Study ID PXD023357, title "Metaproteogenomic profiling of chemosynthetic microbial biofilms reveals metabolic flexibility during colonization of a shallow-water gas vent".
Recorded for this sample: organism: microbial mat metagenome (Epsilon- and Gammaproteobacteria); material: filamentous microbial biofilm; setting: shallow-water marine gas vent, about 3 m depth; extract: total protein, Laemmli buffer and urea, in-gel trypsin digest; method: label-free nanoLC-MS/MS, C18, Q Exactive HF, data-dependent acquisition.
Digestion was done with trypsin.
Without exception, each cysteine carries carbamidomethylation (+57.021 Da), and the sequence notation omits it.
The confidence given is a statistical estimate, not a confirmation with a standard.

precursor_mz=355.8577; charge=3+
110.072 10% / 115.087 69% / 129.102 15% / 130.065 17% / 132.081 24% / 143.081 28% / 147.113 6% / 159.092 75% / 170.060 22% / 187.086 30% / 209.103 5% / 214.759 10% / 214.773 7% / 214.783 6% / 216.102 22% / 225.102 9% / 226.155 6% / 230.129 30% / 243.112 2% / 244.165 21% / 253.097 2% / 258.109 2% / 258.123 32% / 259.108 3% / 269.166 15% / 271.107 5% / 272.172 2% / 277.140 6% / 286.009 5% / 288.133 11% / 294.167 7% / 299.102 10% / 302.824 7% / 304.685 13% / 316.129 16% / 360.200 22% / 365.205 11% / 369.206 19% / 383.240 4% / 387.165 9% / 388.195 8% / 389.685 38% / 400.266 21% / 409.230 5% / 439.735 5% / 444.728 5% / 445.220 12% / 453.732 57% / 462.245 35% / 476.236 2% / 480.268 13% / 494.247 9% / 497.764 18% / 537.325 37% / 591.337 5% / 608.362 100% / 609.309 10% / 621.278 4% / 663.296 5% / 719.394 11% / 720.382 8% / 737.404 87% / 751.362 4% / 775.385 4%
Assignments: y1 (147.113) | y2 (244.165) | y3 (400.266) | y4 (537.325) | y4 2+ (269.166) | y5 (608.362) | y5 2+ (304.685) | y6 (737.404) | y6 2+ (369.206) | y7 2+ (462.245) | y8 2+ (497.764) | b2 (143.081) | y1-H2O (129.102) | y2-H2O (226.155) | y3-NH3 (383.240) | y5-NH3 (591.337) | y6-H2O (719.394) | y6-NH3 (720.382) | y6-H2O 2+ (360.200) | y7-NH3 2+ (453.732) | a2 (115.087) | AH internal (209.103) | AW-CO internal (230.129) | AW internal (258.123) | WE-CO internal (288.133) | HR internal (294.167) | WE internal (316.129) | AHR internal (365.205) | AWE internal (387.165) | EAHR internal (494.247) | Imm-H (110.072) | Imm-W (159.092)
Peptide: AAWEAHRPK
Probability correct: 0.99
Could also be: none close
Modifications: none | Monoisotopic mass: 1064.5516 Da | Mass error: -0.3 ppm | Bonds covered: 8 of 8 | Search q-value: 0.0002 | Neutral mass: 1064.551 Da | Order not fixed by the main ion series: none